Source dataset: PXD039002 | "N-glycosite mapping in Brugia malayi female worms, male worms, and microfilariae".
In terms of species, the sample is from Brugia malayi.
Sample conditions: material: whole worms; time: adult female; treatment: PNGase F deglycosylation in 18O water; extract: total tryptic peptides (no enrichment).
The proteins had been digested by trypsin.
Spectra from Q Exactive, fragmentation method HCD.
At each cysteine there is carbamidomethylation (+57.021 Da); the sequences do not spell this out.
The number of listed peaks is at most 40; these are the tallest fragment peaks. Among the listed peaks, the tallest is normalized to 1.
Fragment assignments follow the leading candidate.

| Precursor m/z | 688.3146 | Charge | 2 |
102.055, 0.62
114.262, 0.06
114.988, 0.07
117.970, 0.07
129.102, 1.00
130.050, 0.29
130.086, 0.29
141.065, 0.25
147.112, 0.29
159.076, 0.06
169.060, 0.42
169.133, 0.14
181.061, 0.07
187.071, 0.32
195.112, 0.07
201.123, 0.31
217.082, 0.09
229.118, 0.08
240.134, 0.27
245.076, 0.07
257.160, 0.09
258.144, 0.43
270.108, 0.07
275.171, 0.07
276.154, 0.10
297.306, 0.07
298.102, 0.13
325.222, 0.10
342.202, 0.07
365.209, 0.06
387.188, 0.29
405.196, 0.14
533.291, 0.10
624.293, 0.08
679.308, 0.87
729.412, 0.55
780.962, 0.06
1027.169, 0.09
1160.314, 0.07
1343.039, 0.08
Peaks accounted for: 102.055 a1, 129.102 y1-H2O, 130.086 y1-NH3, 147.112 y1, 159.076 a2, 169.060 b2-H2O, 187.071 b2, 217.082 internal-ES, 245.076 internal-DE, 258.144 y2-H2O, 276.154 y2, 298.102 b3-H2O, 325.222 internal-PVK, 365.209 y6++, 387.188 y3-H2O, 405.196 y3, 533.291 y4, 679.308 prec-H2O++, 729.412 y6
Assignment: EGESDEPVKEEK
Probability correct: 0.99
Molecular formula: C56H90N14O26 | Precursor mass error: -0.3 ppm | Matched intensity: 71% | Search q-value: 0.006 | Precursor neutral mass: 1374.615 Da | Order not shown by the fragments: E1-G2, E3-E6, P7-V8